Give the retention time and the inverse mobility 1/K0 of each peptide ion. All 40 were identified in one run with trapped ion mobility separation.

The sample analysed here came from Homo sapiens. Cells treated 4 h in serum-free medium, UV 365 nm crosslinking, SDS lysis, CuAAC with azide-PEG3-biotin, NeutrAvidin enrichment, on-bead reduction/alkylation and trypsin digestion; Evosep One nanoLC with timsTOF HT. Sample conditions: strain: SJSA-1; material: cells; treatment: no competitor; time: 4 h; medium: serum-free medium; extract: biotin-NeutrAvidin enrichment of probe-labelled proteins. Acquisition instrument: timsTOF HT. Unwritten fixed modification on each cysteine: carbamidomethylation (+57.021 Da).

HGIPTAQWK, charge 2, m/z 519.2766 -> 1/K0 0.885, RT 6.9 min
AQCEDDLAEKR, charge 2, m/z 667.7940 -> 1/K0 0.960, RT 3.5 min
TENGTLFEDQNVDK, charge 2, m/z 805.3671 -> 1/K0 1.085, RT 9.6 min
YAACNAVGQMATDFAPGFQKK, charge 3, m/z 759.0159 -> 1/K0 0.983, RT 14.6 min
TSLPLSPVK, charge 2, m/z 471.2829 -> 1/K0 0.856, RT 9.7 min
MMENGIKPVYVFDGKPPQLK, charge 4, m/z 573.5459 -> 1/K0 0.945, RT 14.1 min
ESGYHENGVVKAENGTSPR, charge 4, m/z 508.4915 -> 1/K0 0.903, RT 4.1 min
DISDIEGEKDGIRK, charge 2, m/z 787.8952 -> 1/K0 1.050, RT 6.7 min
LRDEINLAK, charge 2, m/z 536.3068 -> 1/K0 0.925, RT 7.2 min
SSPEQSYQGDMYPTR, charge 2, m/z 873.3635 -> 1/K0 1.093, RT 7.4 min
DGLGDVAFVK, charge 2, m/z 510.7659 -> 1/K0 0.894, RT 12.6 min
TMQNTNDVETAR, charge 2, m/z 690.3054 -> 1/K0 0.967, RT 4.0 min
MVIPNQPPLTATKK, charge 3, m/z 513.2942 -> 1/K0 0.858, RT 9.4 min
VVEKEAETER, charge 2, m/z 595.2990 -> 1/K0 0.919, RT 2.5 min
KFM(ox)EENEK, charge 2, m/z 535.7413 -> 1/K0 0.877, RT 2.3 min
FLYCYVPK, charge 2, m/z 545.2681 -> 1/K0 0.899, RT 11.0 min
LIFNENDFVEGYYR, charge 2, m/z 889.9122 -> 1/K0 1.132, RT 17.2 min
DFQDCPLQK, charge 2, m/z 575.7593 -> 1/K0 0.921, RT 7.3 min
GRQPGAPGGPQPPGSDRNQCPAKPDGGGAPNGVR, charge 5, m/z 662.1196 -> 1/K0 0.964, RT 4.8 min
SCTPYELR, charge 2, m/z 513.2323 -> 1/K0 0.903, RT 6.9 min
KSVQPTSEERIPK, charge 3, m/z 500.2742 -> 1/K0 0.858, RT 4.2 min
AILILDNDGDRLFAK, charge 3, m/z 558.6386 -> 1/K0 0.871, RT 16.2 min
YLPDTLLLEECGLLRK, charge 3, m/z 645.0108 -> 1/K0 0.949, RT 18.2 min
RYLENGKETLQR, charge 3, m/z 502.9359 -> 1/K0 0.853, RT 4.8 min
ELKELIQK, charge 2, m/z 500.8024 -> 1/K0 0.887, RT 7.1 min
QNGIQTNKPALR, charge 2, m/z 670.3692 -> 1/K0 0.979, RT 4.8 min
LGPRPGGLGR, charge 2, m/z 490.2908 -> 1/K0 0.886, RT 5.6 min
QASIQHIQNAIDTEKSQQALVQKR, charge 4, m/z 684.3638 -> 1/K0 0.989, RT 9.3 min
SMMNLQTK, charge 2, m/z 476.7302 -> 1/K0 0.865, RT 7.3 min
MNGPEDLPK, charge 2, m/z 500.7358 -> 1/K0 0.857, RT 6.9 min
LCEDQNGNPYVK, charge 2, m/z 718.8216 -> 1/K0 0.985, RT 5.7 min
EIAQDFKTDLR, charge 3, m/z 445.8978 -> 1/K0 0.870, RT 8.4 min
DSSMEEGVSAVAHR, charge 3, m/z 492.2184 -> 1/K0 0.853, RT 7.5 min
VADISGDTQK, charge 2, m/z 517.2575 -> 1/K0 0.892, RT 3.7 min
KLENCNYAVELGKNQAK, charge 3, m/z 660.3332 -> 1/K0 0.975, RT 7.1 min
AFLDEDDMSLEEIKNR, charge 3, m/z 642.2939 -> 1/K0 0.941, RT 14.1 min
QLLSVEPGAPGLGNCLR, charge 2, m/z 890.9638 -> 1/K0 1.139, RT 14.7 min
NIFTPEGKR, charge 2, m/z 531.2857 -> 1/K0 0.910, RT 6.3 min
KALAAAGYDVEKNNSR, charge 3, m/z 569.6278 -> 1/K0 0.917, RT 5.0 min
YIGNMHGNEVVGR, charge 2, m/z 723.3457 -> 1/K0 1.026, RT 6.7 min